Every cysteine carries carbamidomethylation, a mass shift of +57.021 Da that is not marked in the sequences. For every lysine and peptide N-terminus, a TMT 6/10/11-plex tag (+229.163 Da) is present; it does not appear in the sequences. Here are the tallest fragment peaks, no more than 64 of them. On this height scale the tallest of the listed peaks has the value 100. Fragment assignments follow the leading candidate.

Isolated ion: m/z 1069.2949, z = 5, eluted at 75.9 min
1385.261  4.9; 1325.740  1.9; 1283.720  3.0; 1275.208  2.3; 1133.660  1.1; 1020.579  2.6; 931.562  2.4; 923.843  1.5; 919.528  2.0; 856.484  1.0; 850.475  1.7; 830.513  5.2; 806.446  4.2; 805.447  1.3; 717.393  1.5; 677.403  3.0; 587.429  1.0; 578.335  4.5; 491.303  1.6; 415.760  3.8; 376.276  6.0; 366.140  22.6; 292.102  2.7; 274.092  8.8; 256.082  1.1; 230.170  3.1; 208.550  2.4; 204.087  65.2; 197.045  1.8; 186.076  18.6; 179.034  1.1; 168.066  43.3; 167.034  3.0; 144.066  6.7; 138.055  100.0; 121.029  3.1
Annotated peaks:
m/z 376.276: y(1) +K
m/z 491.303: y(2) +D
m/z 578.335: y(3) +S
m/z 677.403: y(4) +V
m/z 806.446: y(5) +E
m/z 919.528: y(6) +I
m/z 1020.579: y(7) +T
m/z 1133.660: y(8) +L
m/z 587.429: b(1) +K
m/z 830.513: b(3) +QD
m/z 415.760: b(3)++
m/z 931.562: b(4) +T
m/z 717.393: b(8)++
m/z 138.055: HexNAc fragment
m/z 144.066: HexNAc fragment
m/z 168.066: HexNAc-2H2O
m/z 186.076: HexNAc-H2O
m/z 204.087: HexNAc
m/z 274.092: NeuAc-H2O
m/z 292.102: NeuAc
m/z 366.140: HexHexNAc
m/z 923.843: Y1+++
m/z 1283.720: Y0++
m/z 1385.261: Y1++
m/z 230.170: intact tag
Proposed sequence: KQDTPQYNLTIEVSDK carrying about 2774 Da of N-glycan of unsettled composition, taking the precursor as the M+2 isotope peak, probability 90%
Measured neutral mass: 5341.438 Da

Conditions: Source organism: Homo sapiens. Proteins were cut into peptides with trypsin. The measurements used Q Exactive HF as the mass spectrometer and HCD for fragmentation.